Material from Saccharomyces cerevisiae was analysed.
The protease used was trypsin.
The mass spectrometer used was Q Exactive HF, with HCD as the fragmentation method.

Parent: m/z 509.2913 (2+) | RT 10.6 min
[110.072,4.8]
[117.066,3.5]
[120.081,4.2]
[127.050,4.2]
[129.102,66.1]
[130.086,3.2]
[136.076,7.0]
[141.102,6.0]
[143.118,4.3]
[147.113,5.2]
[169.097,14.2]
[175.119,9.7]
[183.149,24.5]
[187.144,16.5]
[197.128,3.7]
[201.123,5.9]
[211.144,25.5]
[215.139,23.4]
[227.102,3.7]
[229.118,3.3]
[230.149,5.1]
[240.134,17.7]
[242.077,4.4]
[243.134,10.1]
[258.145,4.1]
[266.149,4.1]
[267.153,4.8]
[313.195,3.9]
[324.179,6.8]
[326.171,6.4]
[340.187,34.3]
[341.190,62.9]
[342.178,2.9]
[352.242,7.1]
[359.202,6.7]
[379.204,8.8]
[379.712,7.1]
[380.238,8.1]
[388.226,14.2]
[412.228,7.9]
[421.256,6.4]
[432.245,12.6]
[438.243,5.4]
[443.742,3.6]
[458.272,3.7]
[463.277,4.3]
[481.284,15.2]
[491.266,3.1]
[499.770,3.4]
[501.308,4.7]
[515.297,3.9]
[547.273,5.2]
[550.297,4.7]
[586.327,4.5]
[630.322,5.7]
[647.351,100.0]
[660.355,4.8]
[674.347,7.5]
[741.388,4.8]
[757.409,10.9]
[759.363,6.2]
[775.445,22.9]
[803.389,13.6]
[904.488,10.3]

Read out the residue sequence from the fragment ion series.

The neutral mass of the precursor (m/z 509.2913, 2+) is 1016.568 Da.

With water plus a proton (19.018) as the starting point, the y ladder from the C-terminus reads:
y1 175.119: +156.101 = R
y3 421.256: +246.137 = a gap that may be F + V (this step gives no order)
y4 550.297: +129.041 = E
y5 647.351: +97.054 = P
y6 775.445: +128.094 = K
y7 904.488: +129.043 = E
Step from the final y ion to the whole peptide (MH+): 113.09 = L/I

These singly charged ions give only part of the sequence: LEKPE<gap 246.137>R. Mass does not tell L from I, so L stands for either.

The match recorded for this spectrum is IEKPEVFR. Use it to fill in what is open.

Gap 246.137 -> VF (246.137)
Its calculated mass is 1016.565 Da, and the precursor gives 1016.568.

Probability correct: 99%
What each peak is: 120.081 is imm(F), 175.119 is y1, 215.139 is a2, 243.134 is b2, 324.179 is y5(2+), 326.171 is PEV internal, 340.187 is b6-17(2+), 379.712 is y6-17(2+), 388.226 is y6(2+), 421.256 is y3, 443.742 is y7-18(2+), 550.297 is y4, 630.322 is y5-17, 647.351 is y5, 775.445 is y6, 904.488 is y7